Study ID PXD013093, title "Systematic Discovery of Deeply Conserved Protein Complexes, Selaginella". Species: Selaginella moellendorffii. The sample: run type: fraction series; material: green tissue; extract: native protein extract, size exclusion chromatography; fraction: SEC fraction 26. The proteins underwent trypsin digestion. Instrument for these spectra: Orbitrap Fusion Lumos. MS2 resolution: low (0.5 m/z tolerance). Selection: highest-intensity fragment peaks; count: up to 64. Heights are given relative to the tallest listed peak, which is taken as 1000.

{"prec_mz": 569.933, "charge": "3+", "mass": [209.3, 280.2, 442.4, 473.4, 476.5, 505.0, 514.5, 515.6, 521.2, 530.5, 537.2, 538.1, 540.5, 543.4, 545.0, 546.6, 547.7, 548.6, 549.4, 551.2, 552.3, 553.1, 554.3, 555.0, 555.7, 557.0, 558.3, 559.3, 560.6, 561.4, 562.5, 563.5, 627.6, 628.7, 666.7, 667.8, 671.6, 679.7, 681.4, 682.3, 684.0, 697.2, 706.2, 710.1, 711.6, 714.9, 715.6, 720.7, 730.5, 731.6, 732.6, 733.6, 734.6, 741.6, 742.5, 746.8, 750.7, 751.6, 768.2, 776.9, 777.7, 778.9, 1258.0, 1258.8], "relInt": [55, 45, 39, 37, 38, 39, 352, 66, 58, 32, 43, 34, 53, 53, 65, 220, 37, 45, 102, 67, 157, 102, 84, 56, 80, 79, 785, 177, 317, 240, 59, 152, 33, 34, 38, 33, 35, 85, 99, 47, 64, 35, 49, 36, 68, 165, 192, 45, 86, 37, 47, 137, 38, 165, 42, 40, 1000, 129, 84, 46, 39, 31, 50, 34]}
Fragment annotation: 209.3 b2; 280.2 b3; 514.5 y9²⁺; 546.6 y15³⁺; 549.4 b6-NH3; 628.7 y11²⁺; 679.7 y12²⁺; 681.4 b7; 682.3 b7 13C; 684.0 b13²⁺; 714.9 y13²⁺; 733.6 b14²⁺; 741.6 y14-H2O²⁺; 750.7 y14²⁺; 776.9 b15²⁺
Rank 1: AHAATNDSGYHQLVSH
Estimated confidence: near certain, 99%
Modifications: none | Formula: C72H106N24O25 | Theoretical neutral mass: 1706.7761 Da | Explained intensity: 38% | Neutral mass: 1706.777 Da